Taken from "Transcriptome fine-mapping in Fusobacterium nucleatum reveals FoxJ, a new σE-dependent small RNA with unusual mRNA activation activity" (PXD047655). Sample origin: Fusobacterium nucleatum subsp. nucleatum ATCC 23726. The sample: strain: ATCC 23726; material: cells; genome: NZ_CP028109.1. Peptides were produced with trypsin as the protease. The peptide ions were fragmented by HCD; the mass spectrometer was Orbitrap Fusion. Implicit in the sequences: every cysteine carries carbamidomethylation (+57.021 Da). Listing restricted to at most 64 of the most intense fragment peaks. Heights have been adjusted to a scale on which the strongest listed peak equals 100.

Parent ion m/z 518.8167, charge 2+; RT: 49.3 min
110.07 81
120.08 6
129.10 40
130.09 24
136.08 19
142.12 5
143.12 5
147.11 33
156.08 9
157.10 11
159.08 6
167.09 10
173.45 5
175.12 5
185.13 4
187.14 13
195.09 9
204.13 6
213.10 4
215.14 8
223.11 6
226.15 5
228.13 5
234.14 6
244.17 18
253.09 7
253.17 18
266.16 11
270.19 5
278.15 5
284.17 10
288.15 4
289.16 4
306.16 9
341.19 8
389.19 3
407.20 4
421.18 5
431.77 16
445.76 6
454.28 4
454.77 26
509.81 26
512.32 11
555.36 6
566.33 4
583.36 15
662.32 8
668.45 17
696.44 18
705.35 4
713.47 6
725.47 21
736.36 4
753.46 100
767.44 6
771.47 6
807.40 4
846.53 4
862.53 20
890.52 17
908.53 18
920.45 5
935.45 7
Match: LRLEALGHK
Match probability: 0.99
Monoisotopic mass: 1035.6189 Da
Precursor mass error: -0.1 ppm
Bonds covered: 6 of 8
Species: Fusobacterium nucleatum
Observed mass: 1035.619 Da
Peak assignments: H immonium (110.07) | y1-H2O (129.10) | y1-NH3 (130.09) | y1 (147.11) | internal GH-CO (167.09) | internal AL (185.13) | internal GH (195.09) | b2-NH3 (253.17) | y2-H2O (266.16) | b2 (270.19) | y2 (284.17) | y3 (341.19) | b8++ (445.76) | y4 (454.28) | precursor-H2O++ (509.81) | b4 (512.32) | a5 (555.36) | b5-NH3 (566.33) | b5 (583.36) | a6 (668.45) | b6 (696.44) | a7 (725.47) | b7 (753.46) | y7 (767.44) | a8 (862.53) | b8 (890.52)